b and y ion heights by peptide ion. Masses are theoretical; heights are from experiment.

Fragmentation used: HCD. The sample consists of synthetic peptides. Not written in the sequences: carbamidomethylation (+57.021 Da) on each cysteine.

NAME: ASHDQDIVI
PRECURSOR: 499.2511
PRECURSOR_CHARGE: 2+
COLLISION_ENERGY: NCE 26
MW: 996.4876
Mass, height, annotation
767.332, 100, b7
866.400, 44, b8
654.248, 40, b6
132.102, 35, y1
231.170, 26, y2
384.170, 11, b7++
327.628, 6, b6++
433.704, 3, b8++
539.221, 3, b5
296.135, 2, b3
411.162, 2, b4

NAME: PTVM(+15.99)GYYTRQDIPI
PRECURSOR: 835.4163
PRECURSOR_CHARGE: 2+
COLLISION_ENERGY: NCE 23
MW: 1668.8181
Mass, height, annotation
229.155, 100, y2
721.343, 89, b12++
1441.678, 43, b12
664.801, 36, b11++
665.296, 16, b6
769.869, 9, b13++
1328.594, 6, b11
445.212, 5, b4
1225.621, 5, y10
342.239, 4, y3
1005.536, 4, y8
199.108, 3, b2
298.176, 3, b3
842.473, 3, y7
1372.657, 3, y11
741.425, 2, y6
828.360, 2, b7
607.287, 1, b10++
736.366, 1, y12++
1168.600, 1, y9

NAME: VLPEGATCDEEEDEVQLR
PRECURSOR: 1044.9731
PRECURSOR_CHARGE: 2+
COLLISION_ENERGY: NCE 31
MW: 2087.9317
Mass, height, annotation
938.897, 100, y16++
416.262, 15, y3
644.373, 13, y5
1017.485, 11, y8
1261.554, 11, y10
888.442, 10, y7
1146.527, 10, y9
515.330, 9, y4
759.400, 9, y6
1421.585, 9, y11
175.119, 8, y1
288.203, 8, y2
1522.633, 8, y12
213.160, 6, b2
995.439, 4, y17++
567.314, 3, b6
825.849, 3, y14++
1650.691, 3, y14
711.296, 2, y11++
761.820, 2, y12++
1593.670, 2, y13